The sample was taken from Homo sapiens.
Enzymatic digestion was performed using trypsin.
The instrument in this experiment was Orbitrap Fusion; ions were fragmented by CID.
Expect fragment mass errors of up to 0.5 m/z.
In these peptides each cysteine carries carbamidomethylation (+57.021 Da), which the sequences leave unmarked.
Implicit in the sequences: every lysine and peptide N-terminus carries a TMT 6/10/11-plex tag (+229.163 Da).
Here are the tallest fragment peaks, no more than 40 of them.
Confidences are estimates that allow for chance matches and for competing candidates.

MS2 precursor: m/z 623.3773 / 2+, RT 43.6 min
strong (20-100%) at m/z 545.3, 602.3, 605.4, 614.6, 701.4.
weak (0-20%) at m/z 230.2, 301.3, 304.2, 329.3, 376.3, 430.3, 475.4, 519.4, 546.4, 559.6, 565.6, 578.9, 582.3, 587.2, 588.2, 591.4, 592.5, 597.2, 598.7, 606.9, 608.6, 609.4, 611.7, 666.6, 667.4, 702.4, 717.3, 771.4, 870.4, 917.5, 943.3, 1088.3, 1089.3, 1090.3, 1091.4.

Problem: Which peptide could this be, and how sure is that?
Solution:
1) VTDPEVK (95%)

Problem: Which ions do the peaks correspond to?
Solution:
376.3,y1
475.4,y2
701.4,y4
917.5,y6
329.3,b1
430.3,b2
545.3,b3
771.4,b5
870.4,b6
301.3,a1
614.6,p-H2O++
546.4,b3 isotope
702.4,y4 isotope

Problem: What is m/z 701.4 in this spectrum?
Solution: mz=701.4; ion=y4; description=the last 4 residues (PEVK), charge 1+

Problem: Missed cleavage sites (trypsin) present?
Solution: There are none.

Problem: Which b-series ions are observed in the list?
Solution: b1, b2, b3, b5 and b6.

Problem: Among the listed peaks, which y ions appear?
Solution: y1, y2, y4 and y6.